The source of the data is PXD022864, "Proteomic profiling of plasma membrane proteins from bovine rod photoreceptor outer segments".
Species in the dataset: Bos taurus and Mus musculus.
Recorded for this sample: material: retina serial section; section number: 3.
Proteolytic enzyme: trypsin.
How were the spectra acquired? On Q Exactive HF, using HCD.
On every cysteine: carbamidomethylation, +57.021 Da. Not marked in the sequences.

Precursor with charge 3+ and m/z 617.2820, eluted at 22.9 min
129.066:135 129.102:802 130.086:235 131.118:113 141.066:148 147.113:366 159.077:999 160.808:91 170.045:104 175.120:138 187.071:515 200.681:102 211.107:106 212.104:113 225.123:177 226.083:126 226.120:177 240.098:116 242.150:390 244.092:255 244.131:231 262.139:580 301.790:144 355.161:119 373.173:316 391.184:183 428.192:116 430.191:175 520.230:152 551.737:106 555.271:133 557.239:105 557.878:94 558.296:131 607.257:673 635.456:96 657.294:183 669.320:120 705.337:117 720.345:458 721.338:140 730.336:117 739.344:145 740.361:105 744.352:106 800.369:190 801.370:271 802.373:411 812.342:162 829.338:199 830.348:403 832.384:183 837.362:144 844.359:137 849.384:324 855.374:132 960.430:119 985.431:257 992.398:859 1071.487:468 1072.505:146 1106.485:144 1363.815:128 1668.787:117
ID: DAGEKDKEQELSEEDK
Match confidence: 99%
Close rivals: -
Modifications: none; Error: +0.9 ppm; Intensity explained: 52%; Bonds covered: 11 of 15; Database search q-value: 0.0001; Neutral mass: 1848.824 Da
Assignments:
129.066  internal AG
129.102  y1-18
130.086  y1-17
147.113  y1
159.077  a2
187.071  b2
226.083  b3-18
244.092  b3
244.131  y2-18
262.139  y2
373.173  y3-18
391.184  y3
428.192  b8-18^2+
430.191  internal GEKD
520.230  y4
557.239  b10-17^2+
607.257  y5
657.294  b12-17^2+
720.345  y6
730.336  b13^2+
739.344  y12^2+
744.352  b7
832.384  y14^2+
849.384  y7
855.374  b8-18
1106.485  y9